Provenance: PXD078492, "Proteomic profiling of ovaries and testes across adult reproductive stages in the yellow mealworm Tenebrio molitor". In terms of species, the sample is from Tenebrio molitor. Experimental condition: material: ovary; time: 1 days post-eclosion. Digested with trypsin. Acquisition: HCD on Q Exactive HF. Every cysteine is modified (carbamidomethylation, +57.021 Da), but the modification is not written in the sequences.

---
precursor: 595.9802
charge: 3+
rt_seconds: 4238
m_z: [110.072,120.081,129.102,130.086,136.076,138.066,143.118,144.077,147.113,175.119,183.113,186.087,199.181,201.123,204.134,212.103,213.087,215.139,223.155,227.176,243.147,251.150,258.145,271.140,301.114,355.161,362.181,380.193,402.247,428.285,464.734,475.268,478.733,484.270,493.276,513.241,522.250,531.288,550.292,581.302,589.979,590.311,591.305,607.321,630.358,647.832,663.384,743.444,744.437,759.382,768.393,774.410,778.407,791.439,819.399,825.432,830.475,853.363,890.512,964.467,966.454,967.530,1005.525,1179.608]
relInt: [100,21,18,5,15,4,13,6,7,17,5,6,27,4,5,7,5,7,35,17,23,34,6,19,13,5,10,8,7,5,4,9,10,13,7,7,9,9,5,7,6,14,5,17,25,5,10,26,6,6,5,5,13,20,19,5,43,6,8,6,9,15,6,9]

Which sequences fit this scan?
- HLEINPDHSIVENLR, very strong, 99%

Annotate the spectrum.
- H immonium, 110.072
- y1, 175.119
- internal-SI-H2O, 183.113
- internal-SI, 201.123
- internal-NP, 212.103
- internal-PD, 213.087
- a2, 223.155
- b2, 251.150
- b3-H2O, 362.181
- b3, 380.193
- y3, 402.247
- b4-H2O, 475.268
- b8^2, 478.733
- y8^2, 484.270
- b4, 493.276
- b9-H2O^2, 513.241
- b9^2, 522.250
- y4, 531.288
- y14^3, 550.292
- y10-H2O^2, 581.302
- precursor-H2O^3, 589.979
- y10^2, 590.311
- b5, 607.321
- y5, 630.358
- y6, 743.444
- y13-H2O^2, 759.382
- y13^2, 768.393
- b7, 819.399
- y7, 830.475
- y8, 967.530
- y10, 1179.608